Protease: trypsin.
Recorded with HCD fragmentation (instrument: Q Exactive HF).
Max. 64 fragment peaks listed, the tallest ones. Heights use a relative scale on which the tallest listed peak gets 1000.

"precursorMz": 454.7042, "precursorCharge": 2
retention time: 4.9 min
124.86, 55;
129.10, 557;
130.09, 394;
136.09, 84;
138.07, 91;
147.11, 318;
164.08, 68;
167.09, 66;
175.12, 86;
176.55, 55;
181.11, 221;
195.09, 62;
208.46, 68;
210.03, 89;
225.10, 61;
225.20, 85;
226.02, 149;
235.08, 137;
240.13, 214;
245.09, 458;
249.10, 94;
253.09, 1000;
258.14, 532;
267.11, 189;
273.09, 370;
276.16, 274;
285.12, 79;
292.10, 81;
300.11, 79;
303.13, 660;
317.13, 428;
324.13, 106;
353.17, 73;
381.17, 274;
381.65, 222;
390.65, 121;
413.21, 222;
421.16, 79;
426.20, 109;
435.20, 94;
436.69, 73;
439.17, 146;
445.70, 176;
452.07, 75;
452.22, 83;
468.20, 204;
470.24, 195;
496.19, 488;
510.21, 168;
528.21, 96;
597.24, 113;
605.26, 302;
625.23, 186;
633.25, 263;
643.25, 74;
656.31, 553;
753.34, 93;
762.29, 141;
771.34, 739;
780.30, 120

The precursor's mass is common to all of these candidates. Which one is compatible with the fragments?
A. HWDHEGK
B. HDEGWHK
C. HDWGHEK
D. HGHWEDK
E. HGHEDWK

Chosen: C (HDWGHEK). Matches among the b and y ions: 6 for A, 7 for B, 13 for C, 6 for D and 5 for E.

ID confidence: 0.99
Peaks accounted for:
| m/z | ion |
|---|---|
| 147.11 | y1 |
| 276.16 | y2 |
| 413.21 | y3 |
| 470.24 | y4 |
| 656.31 | y5 |
| 771.34 | y6 |
| 253.09 | b2 |
| 439.17 | b3 |
| 496.19 | b4 |
| 633.25 | b5 |
| 317.13 | b5++ |
| 762.29 | b6 |
| 381.65 | b6++ |
| 129.10 | y1-H2O |
| 130.09 | y1-NH3 |
| 258.14 | y2-H2O |
| 753.34 | y6-H2O |
| 235.08 | b2-H2O |
| 421.16 | b3-H2O |
| 225.10 | a2 |
| 468.20 | a4 |
| 605.26 | a5 |
| 445.70 | parent-H2O++ |
| 167.09 | int. GH-CO |
| 195.09 | int. GH |
| 249.10 | int. HE-H2O |
| 267.11 | int. HE |
| 324.13 | int. GHE |
| 381.17 | int. WGH |
| 510.21 | int. WGHE |